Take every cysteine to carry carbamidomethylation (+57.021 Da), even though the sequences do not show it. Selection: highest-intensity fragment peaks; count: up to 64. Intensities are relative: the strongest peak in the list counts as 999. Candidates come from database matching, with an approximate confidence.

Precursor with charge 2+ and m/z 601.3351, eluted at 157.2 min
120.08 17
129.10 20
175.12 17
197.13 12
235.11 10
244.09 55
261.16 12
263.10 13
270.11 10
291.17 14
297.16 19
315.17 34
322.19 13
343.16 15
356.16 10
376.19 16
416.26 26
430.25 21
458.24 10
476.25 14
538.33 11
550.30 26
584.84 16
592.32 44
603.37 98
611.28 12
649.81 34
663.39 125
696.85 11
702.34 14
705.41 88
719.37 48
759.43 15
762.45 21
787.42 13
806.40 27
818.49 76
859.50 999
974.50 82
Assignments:
mz,ion
175.12,y1 +R
322.19,y2 +F
550.30,y4 +VE
663.39,y5 +L
762.45,y6 +V
859.50,y7 +P
430.25,y7^2+
244.09,b3 +GEG
343.16,b4 +V
315.17,a4
592.32,prec-18^2+
197.13,internal VP
538.33,internal PVLVE
120.08,immonium F
Likeliest peptide: GEGVPVLVEFR
Conf.: high
Chemical formula: C55H88N14O16
Precursor error: +4.5 ppm
Share of listed intensity explained: 66%
Cleavages seen: 7 of 10
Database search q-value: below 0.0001
Measured neutral mass: 1200.656 Da
Order not fixed by the main ion series: G1-G3, V8-E9

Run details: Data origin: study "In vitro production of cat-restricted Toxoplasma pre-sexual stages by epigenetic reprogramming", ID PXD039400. Species in the dataset: Homo sapiens and Toxoplasma gondii RH. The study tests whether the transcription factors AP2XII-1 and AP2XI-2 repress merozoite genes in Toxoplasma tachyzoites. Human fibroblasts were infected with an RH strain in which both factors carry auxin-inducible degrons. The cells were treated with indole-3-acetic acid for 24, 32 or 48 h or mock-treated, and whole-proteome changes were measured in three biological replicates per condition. Conditions of this sample: strain: RH AP2XII-1 mAID / AP2XI-2 mAID; material: infected human foreskin fibroblast cells; genotype: AP2XII-1 and AP2XI-2 conditional double knockdown (auxin-inducible degron); treatment: indole-3-acetic acid (AP2 depletion); time: 48 h; medium: DMEM with 10% fetal bovine serum. The protein sample was treated with trypsin for digestion. The instrument was Q Exactive HF.